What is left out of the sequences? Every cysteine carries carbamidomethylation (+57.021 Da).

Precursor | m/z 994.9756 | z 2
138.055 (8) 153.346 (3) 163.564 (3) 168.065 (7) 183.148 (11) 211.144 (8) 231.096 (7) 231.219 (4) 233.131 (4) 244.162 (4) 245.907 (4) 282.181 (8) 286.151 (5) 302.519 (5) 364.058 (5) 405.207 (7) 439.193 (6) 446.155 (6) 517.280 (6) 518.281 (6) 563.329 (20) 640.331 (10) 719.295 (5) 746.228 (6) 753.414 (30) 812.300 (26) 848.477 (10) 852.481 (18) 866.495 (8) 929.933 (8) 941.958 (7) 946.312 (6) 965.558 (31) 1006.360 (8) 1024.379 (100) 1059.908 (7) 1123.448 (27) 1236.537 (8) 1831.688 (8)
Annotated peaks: 405.207 y4 | 812.300 y7 +SCC | 1024.379 y9 +PD | 1123.448 y10 +V | 1236.537 y11 +L | 211.144 b2 +IP | 753.414 b7 | 866.495 b8 +L | 965.558 b9 +V | 1006.360 y9-H2O | 183.148 a2 | 282.181 internal PLA | 640.331 internal PLADDK
Rank 1: IPLADDKLVPDSCCGSNK [good]
PTMs: only the fixed ones | Formula: C82H137N23O30S2 | Calculated monoisotopic mass: 1987.9343 Da | Precursor error: +1.2 ppm | Backbone bonds with an ion: 6 of 17 | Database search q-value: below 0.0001 | Protein match: Tetraspanin (MEDL_59649, A0A8S3UZA6) | Residues: 168-185 | Observed mass: 1987.937 Da | Order not fixed by the main ion series: I1-P2, L3-K7, P10-D11, S12-C14, G15-K18

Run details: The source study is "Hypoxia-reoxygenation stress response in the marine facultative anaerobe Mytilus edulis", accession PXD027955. The sample was obtained from Mytilus edulis. Sample conditions: material: digestive gland mitochondria; extract: phosphoprotein enrichment; treatment: hypoxia-reoxygenation (10 min anoxia, 15 min reoxygenation). The peptides result from digestion with trypsin. Instrument: Q Exactive.